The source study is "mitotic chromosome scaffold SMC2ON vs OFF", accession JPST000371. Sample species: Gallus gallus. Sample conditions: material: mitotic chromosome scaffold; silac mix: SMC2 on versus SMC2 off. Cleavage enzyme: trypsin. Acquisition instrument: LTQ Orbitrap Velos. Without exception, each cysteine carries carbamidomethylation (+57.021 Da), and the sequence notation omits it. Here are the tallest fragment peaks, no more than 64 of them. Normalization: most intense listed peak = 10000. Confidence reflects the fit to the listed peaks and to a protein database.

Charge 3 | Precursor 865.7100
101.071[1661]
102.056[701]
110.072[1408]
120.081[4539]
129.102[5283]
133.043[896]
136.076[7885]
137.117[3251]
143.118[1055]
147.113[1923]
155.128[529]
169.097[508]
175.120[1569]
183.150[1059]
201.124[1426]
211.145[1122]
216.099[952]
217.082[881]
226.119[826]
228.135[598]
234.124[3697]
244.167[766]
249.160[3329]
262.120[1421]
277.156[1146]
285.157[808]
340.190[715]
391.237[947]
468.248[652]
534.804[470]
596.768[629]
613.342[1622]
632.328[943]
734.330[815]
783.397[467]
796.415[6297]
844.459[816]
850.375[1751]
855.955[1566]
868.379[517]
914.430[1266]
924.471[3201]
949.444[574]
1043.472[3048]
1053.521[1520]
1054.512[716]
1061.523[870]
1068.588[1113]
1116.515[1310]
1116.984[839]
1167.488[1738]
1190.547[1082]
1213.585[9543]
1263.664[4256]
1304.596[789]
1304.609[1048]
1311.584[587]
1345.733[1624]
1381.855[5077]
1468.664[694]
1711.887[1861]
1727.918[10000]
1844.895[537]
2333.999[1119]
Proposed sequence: NFTM(ox)DTESSVYNFEGEDYR(+10)EK(+8) 0.90
PTMs: oxidation on M4, a heavy SILAC label on R19 and a heavy SILAC label on K21 | Elemental formula: C98[13C]12H157N21[15N]6O43S | Mass error: +8.0 ppm | Explained intensity: 28% | Cleavages seen: 9 of 20 | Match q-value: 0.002 | Protein's organism: Gallus gallus | Measured neutral mass: 2594.108 Da
Peak assignments: 155.128 (y1 +K(+8)); 613.342 (y4 +YR(+10)E); 914.430 (y7 +GED); 1043.472 (y8 +E); 1190.547 (y9 +F); 1304.596 (y10 +N); 734.330 (y11++ +Y); 1116.984 (y18++); 2333.999 (y19 +T); 1167.488 (y19++); 262.120 (b2 +NF); 137.117 (y1-H2O); 234.124 (a2); 102.056 (imm. E); 120.081 (imm. F); 136.076 (imm. Y)